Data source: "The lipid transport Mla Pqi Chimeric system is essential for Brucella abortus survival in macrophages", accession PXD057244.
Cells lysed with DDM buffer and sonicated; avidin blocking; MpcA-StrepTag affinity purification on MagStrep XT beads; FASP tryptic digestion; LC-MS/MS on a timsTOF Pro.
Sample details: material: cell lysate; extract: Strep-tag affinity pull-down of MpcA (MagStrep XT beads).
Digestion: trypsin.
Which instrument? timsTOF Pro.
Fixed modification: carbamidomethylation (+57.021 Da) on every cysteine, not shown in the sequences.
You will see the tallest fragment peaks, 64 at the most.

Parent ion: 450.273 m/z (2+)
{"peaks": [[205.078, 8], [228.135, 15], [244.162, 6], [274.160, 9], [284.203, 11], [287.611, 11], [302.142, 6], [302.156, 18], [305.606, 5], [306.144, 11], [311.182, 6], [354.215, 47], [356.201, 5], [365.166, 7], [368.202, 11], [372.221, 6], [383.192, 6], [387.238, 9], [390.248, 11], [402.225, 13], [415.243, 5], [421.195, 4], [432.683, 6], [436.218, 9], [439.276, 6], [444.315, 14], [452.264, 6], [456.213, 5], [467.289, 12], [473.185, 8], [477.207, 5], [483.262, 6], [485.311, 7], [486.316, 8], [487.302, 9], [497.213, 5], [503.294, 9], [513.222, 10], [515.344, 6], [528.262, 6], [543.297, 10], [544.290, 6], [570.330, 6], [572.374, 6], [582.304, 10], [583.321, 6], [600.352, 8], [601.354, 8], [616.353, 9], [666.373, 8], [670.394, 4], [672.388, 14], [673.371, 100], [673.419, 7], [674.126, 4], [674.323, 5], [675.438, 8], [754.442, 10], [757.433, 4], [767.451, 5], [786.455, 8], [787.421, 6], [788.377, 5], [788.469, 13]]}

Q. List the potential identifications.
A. IIGMIQPK
Confidence: 99%

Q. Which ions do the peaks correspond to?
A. {"y2": 244.162, "internal IGM": 302.156, "y3-H2O": 354.215, "y3": 372.221, "b4": 415.243, "y4": 485.311, "y5": 616.353, "y6": 673.371, "y7": 786.455}